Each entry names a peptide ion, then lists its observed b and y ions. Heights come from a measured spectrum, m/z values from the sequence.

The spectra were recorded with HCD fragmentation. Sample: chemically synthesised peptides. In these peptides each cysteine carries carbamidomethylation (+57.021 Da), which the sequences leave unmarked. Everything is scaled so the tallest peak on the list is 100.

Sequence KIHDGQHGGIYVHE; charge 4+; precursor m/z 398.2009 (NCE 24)
148.060 100 y1
247.640 7 b4^2
272.809 12 b7^3
274.129 18 y4^2
285.119 46 y2
310.823 13 b9^3
330.671 13 y5^2
347.170 10 y9^3
366.177 11 y10^3
384.188 35 y3
408.709 11 b7^2
450.206 13 y12^3
465.731 28 b9^2
487.901 48 y13^3
522.273 23 b10^2
547.251 79 y4
548.762 23 y10^2
603.804 36 b11^2
606.276 27 y11^2
653.339 14 b12^2
717.357 10 y6
774.378 10 y7

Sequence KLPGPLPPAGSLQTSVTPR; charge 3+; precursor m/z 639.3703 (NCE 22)
175.119 1 y1
242.186 17 b2
272.172 17 y2
280.164 1 y5^2
303.702 1 b6^2
330.687 6 y6^2
339.239 1 b3
352.229 7 b7^2
373.219 30 y3
394.717 15 y7^2
396.261 1 b4
400.755 5 b8^2
436.274 3 b9^2
451.259 7 y8^2
464.784 3 b10^2
472.288 22 y4
493.313 1 b5
494.775 1 y9^2
508.300 19 b11^2
523.285 2 y10^2
558.804 1 y11^2
559.320 60 y5
564.842 30 b12^2
606.397 31 b6
628.872 55 b13^2
655.857 47 y13^2
660.367 100 y6
679.396 33 b14^2
703.450 3 b7
722.912 10 b15^2
772.446 9 b16^2
788.426 66 y7
789.436 25 y16^2
822.970 8 b17^2
837.962 22 y17^2
871.540 7 b9
894.504 2 y18^2
901.510 5 y8
928.561 7 b10
988.542 1 y9
1015.594 26 b11
1045.564 4 y10
1116.601 2 y11
1128.678 17 b12
1213.654 3 y12
1256.736 3 b13

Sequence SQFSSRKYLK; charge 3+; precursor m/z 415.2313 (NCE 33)
147.113 60 y1
216.098 47 b2
260.197 22 y2
363.166 1 b3
397.748 7 y6^2
423.260 8 y3
441.264 41 y7^2
514.798 100 y8^2
551.355 3 y4
578.827 4 y9^2
794.488 12 y6
881.520 23 y7
1028.589 2 y8

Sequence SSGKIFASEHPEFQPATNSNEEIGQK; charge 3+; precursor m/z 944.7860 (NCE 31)
147.113 10 y1
175.071 6 b2
275.171 4 y2
332.193 44 y3
360.188 30 b4
445.277 35 y4
473.272 58 b5
522.759 12 b10^2
560.267 3 y10^2
571.285 3 b11^2
574.320 11 y5
620.340 13 b6
635.807 27 b12^2
644.312 35 y12^2
691.377 9 b7
703.362 8 y6
708.342 3 y13^2
709.341 17 b13^2
773.370 47 b14^2
778.409 4 b8
817.405 8 y7
821.897 4 b15^2
857.415 8 b16^2
894.924 16 y16^2
904.437 21 y8
907.452 11 b9
963.453 5 y17^2
1018.480 16 y9
1044.511 40 b10
1071.490 7 y19^2
1107.009 8 y20^2
1119.528 26 y10
1180.543 30 y21^2
1190.565 11 y11
1194.541 8 b22^2
1237.085 20 y22^2
1270.606 16 b12
1287.618 100 y12
1415.676 7 y13
1417.675 4 b13
1545.733 12 b14
1562.745 5 y14
1788.840 8 y16

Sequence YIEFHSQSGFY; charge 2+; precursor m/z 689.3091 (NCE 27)
182.081 100 y1
277.155 37 b2
329.150 51 y2
386.171 5 y3
406.197 9 b3
473.203 7 y4
525.238 8 b9^2
598.772 3 b10^2
601.262 4 y5
688.294 6 y6
690.325 18 b5
777.357 10 b6
825.353 12 y7
905.415 25 b7
972.421 20 y8
992.447 25 b8
1049.469 92 b9
1101.464 83 y9
1196.537 64 b10
1214.548 13 y10

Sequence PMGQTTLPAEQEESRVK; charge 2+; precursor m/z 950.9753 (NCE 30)
229.101 3 b2
286.122 3 b3
414.181 19 b4
489.314 6 y4
515.228 3 b5
616.276 6 b6
729.360 7 b7
836.929 13 y15^2
875.458 6 y7
902.449 6 y16^2
1004.501 3 y8
1172.591 100 y10
1285.675 14 y11
1386.722 14 y12
1487.770 11 y13

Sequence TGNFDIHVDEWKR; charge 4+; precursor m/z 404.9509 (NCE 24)
159.076 23 b2
175.119 12 y1
245.150 37 y3^2
273.119 8 b3
303.214 10 y2
309.672 11 y4^2
323.835 20 y7^3
361.530 60 y8^3
367.185 6 y5^2
399.872 5 y9^3
416.719 25 y6^2
420.188 1 b4
448.895 40 y10^3
481.561 13 b12^3
485.249 85 y7^2
486.909 16 y11^3
489.293 8 y3
505.916 21 y12^3
535.215 9 b5
541.791 52 y8^2
599.304 80 y9^2
618.336 7 y4
672.838 100 y10^2
721.839 4 b12^2
733.363 21 y5
832.431 19 y6
969.490 5 y7

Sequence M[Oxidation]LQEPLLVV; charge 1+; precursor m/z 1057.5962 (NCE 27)
261.127 11 b2
389.185 41 b3
518.228 9 b4
540.376 16 y5
615.281 13 b5
669.418 93 y6
728.365 46 b6
841.449 72 b7
940.517 100 b8

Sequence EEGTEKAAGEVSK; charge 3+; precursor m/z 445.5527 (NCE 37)
147.113 40 y1
234.145 100 y2
333.213 35 y3
373.172 3 b7^2
395.227 13 y8^2
462.256 7 y4
519.277 58 y5
538.783 13 y11^2
590.314 47 y6
661.352 63 y7
789.446 16 y8
918.489 3 y9